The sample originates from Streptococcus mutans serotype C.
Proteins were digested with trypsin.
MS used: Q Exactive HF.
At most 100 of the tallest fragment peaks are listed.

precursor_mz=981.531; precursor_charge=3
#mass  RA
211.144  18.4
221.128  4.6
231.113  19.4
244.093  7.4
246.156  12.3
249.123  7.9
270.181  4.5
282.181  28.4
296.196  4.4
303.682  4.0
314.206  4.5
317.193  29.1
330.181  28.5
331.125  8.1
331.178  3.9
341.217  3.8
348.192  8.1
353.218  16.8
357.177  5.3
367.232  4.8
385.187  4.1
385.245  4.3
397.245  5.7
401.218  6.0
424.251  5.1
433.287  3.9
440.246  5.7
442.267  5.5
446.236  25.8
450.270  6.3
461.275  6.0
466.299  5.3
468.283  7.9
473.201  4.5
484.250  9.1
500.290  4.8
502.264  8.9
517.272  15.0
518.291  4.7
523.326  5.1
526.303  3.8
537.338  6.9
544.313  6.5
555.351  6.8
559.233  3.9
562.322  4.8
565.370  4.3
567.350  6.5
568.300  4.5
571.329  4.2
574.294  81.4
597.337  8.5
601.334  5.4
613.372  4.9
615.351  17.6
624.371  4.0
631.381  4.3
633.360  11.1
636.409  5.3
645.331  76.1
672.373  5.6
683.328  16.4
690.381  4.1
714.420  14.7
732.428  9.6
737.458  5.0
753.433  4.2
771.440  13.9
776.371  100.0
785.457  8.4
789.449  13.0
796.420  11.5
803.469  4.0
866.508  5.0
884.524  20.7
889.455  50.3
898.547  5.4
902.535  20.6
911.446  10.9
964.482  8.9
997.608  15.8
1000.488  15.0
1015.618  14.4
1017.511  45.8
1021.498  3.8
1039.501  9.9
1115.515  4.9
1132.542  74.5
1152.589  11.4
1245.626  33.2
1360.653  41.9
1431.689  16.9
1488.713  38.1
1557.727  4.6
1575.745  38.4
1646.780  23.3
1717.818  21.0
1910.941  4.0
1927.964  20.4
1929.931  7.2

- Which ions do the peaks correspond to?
  246.156 = y2 | 317.193 = y3 | 446.236 = y4 | 517.272 = y5 | 574.294 = y6 | 645.331 = y7 | 776.371 = y8 | 889.455 = y9 | 1017.511 = y10 | 1132.542 = y11 | 1245.626 = y12 | 1360.653 = y13 | 1431.689 = y14 | 1488.713 = y15 | 1575.745 = y16 | 1646.780 = y17 | 1717.818 = y18 | 1927.964 = y20 | 964.482 = y20++ | 249.123 = b2 | 348.192 = b3 | 461.275 = b4 | 562.322 = b5 | 633.360 = b6 | 732.428 = b7 | 789.449 = b8 | 902.535 = b9 | 1015.618 = b10 | 1000.488 = y10-NH3 | 1115.515 = y11-NH3 | 1557.727 = y16-H2O | 1910.941 = y20-NH3 | 231.113 = b2-H2O | 330.181 = b3-H2O | 544.313 = b5-H2O | 615.351 = b6-H2O | 714.420 = b7-H2O | 771.440 = b8-H2O | 884.524 = b9-H2O | 997.608 = b10-H2O | 221.128 = a2 | 211.144 = int. LP | 244.093 = int. DQ | 270.181 = int. VGL | 282.181 = int. PIA | 296.196 = int. TVL-H2O | 314.206 = int. TVL | 331.125 = int. SGAD | 341.217 = int. AVGL | 353.218 = int. PIAA | 357.177 = int. LDQ | 385.245 = int. VLTA

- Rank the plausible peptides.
  FTVLTAVGLLPIAASGADLDQLMAGAEAAR
How sure: 99%

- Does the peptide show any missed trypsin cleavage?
  None.

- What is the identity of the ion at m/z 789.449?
  m/z 789.449 is due to b8, that is, the first 8 residues (FTVLTAVG), charge 1+.

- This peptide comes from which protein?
  Glucose-6-phosphate isomerase (pgi, Q9X670), residues 209 to 238.